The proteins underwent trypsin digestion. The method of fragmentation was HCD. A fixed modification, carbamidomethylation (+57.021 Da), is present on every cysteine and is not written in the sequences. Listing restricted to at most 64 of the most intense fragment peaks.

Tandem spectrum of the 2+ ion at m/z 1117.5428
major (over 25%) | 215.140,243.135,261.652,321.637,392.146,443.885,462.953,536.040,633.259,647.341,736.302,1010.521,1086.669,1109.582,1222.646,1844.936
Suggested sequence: LEFDEFCALVYTVANTVDK
ID confidence: strong
Modifications: only the fixed ones
Calculated mass: 2233.0613 Da
Explained intensity: 49%
Bond coverage: 4 of 18
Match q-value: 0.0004
Precursor neutral mass: 2233.071 Da
What each peak is:
215.140 → a2
243.135 → b2
392.146 → int EFD
647.341 → y6
1010.521 → y9
1109.582 → y10